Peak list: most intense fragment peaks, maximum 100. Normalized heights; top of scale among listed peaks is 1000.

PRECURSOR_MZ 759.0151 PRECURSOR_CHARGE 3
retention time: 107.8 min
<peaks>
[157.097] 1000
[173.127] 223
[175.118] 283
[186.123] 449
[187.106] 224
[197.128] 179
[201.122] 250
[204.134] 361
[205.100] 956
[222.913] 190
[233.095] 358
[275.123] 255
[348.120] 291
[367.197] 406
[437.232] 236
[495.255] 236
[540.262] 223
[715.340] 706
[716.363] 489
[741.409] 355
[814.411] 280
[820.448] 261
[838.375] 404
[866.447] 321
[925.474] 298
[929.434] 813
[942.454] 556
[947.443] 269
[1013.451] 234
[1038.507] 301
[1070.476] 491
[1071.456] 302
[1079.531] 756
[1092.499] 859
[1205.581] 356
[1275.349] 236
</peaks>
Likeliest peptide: TMDFGKFDQIYDVGYQYGK
ID confidence: 99%
Modified residues: none; Precursor mass error: -3.0 ppm; Matched intensity: 51%; Protein: Patatin-like phospholipase domain-containing protein 6 (PNPLA6, Q8IY17); Taxon: Homo sapiens
Peaks accounted for:
* 157.097 = internal-VG
* 186.123 = y2-H2O
* 187.106 = y2-NH3
* 204.134 = y2
* 205.100 = a2
* 233.095 = b2
* 348.120 = b3
* 367.197 = y3
* 495.255 = y4
* 715.340 = y6
* 814.411 = y7
* 929.434 = y8
* 1092.499 = y9
* 1205.581 = y10

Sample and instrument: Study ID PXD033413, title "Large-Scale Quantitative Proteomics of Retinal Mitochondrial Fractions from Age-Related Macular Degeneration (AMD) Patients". The sample material stems from Homo sapiens. Sample conditions: material: retinal pigment epithelium, organelle-enriched fraction; clinical group: early AMD (Minnesota Grading System stage 2). The proteins underwent trypsin digestion. Acquisition was done on Orbitrap Fusion Lumos.